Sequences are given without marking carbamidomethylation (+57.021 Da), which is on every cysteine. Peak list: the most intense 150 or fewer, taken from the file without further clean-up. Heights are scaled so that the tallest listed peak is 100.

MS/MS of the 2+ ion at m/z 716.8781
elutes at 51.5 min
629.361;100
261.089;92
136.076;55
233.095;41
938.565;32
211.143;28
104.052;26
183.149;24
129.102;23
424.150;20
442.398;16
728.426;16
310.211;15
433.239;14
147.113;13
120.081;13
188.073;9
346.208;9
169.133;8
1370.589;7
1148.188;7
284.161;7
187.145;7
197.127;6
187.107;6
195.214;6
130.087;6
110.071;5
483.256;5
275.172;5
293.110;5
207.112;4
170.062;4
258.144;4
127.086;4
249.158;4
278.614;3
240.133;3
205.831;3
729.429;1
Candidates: {"MEYAPIVPVSAQK": "very high"}
Elemental formula: C65H105N15O19S; Monoisotopic mass: 1431.7432 Da; Explained intensity: 85%; Cleavages seen: 9 of 12; From protein: GTPase Der (der, A0AA87TFI5); Location: 370-382; Neutral mass: 1431.742 Da; Stretches of unproven order: M1-E2, P5-I6, P8-V9
Annotation:
147.113 → y1
275.172 → y2
346.208 → y3
433.239 → y4
629.361 → y6
728.426 → y7
938.565 → y9
261.089 → b2
424.150 → b3
129.102 → y1-H2O
130.087 → y1-NH3
258.144 → y2-NH3
233.095 → a2
169.133 → int(VP-CO)
183.149 → int(PI-CO)
187.107 → int(VS)
197.127 → int(VP)
211.143 → int(PI)
284.161 → int(PVS)
293.110 → int(EY)
310.211 → int(PIV)
483.256 → int(PVSAQ)
104.052 → immonium M
136.076 → immonium Y
729.429 → y7 13C

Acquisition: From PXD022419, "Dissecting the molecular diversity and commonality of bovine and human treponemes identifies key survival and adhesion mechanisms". The enzyme used for digestion was trypsin. Spectra from Q Exactive.